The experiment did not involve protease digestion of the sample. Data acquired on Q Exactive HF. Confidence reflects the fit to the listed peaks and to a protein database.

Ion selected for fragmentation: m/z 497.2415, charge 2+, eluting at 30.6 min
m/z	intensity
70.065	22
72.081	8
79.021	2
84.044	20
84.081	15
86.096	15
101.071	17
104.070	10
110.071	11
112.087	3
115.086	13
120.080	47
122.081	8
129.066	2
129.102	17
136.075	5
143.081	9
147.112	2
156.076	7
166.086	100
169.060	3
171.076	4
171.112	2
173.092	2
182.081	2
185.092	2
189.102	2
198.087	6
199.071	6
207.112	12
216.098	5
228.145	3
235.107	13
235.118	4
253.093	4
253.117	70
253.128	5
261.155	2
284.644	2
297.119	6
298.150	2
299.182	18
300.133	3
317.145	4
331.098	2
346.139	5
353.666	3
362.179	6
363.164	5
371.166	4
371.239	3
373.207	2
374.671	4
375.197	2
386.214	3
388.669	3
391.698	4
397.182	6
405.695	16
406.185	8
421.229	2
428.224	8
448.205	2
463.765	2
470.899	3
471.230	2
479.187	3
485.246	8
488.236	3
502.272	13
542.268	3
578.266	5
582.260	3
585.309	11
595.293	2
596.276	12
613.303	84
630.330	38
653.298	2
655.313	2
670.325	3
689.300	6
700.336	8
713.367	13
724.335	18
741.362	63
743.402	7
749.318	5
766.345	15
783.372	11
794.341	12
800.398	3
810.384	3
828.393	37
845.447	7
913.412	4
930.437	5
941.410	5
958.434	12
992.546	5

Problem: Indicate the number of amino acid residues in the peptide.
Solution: Peptide length = 9 residues.

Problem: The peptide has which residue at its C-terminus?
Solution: Phenylalanine, i.e. F.

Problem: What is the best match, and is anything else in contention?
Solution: AAREGQQSF
Confidence in the match: 0.99
Could also be: none

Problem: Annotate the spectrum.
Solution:
mz,ion
84.044,imm. E-H2O
101.071,imm. Q
112.087,imm. R-NH3
115.086,a2
120.080,imm. F
143.081,b2
166.086,y1
198.087,int QS-H2O
216.098,int QS
228.145,int AR
235.107,y2-H2O
253.117,y2
298.150,b6-H2O++
299.182,b3
362.179,b7-H2O++
363.164,y3-H2O
405.695,b8-H2O++
406.185,b8-NH3++
428.224,b4
471.230,int REGQ
485.246,b5
488.236,prec-H2O++
585.309,a6
595.293,b6-H2O
596.276,b6-NH3
613.303,b6
713.367,a7
724.335,b7-NH3
741.362,b7
800.398,a8
810.384,b8-H2O
828.393,b8